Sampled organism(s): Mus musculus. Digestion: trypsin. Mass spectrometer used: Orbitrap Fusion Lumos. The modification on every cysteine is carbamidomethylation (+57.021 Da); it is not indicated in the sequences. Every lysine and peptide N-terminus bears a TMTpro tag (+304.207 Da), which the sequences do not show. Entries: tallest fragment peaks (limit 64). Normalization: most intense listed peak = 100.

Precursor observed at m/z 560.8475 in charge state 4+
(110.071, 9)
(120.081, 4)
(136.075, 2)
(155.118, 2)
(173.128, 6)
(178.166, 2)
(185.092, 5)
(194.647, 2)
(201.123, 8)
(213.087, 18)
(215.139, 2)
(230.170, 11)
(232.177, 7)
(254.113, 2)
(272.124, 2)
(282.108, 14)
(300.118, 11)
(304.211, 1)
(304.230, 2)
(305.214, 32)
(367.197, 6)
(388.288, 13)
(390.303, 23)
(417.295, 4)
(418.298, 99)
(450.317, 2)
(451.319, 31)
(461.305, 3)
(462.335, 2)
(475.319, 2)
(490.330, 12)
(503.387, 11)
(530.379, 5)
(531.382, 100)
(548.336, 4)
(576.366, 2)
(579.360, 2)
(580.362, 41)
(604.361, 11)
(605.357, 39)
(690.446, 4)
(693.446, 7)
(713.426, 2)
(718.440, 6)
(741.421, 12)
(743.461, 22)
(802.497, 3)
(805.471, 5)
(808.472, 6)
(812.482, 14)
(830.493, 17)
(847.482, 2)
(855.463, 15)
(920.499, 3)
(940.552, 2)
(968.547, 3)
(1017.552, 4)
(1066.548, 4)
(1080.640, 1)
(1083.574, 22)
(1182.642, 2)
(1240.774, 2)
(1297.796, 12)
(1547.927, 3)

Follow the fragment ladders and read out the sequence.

For the precursor at m/z 560.8475 in charge state 4+, the neutral mass is 2239.361 Da.

y series from the C-terminal end, starting value H2O + H+ (19.018):
y1 451.319: +432.301 = K(+304.21)
y2 580.362: +129.043 = E
y3 693.446: +113.084 = L/I
y4 808.472: +115.026 = D
y5 1240.774: +432.302 = K(+304.21)
y6 1297.796: +57.022 = G
From the final y ion to the whole peptide (MH+): 942.57 = an unread stretch

In the b series, reading runs from the N-terminus and begins at a proton (1.007):
b1 418.298: +417.291 = L/I with the terminal +304.21
b2 531.382: +113.084 = L/I
b4 743.461: +212.079 = a gap that fits D + P (order open)
b5 830.493: +87.032 = S
b? 1547.927: +717.434 = an unread stretch
(MH+ - H2O) less the final b ion: 674.43 = an unread stretch

Between the cleavages of b 830.493 and y 1297.796, by the precursor mass: 113.09 = L/I

Combined: LL<gap 212.079>SLGKDLEK. These steps give only the mass of each gap. L stands for leucine or isoleucine, which have the same mass.

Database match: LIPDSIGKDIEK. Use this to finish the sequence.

212.079: PD, 212.080 by calculation
Calculated mass 2239.361 Da; observed 2239.361 Da.

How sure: 0.99
Ion assignments: 173.128 = int. SI-CO | 185.092 = int. PD-CO | 201.123 = int. SI | 213.087 = int. PD | 282.108 = int. PDS-H2O | 300.118 = int. PDS | 305.214 = cleaved tag | 390.303 = a(1) | 418.298 = b(1) | 451.319 = y(1) | 462.335 = int. GK-CO | 490.330 = int. GK | 503.387 = a(2) | 531.382 = b(2) | 548.336 = int. KD | 580.362 = y(2) | 605.357 = int. GKD | 690.446 = int. SIGK | 693.446 = y(3) | 718.440 = int. IGKD | 743.461 = b(4) | 802.497 = a(5) | 808.472 = y(4) | 812.482 = b(5)-H2O | 830.493 = b(5) | 1240.774 = y(5) | 1297.796 = y(6) | 1547.927 = b(9)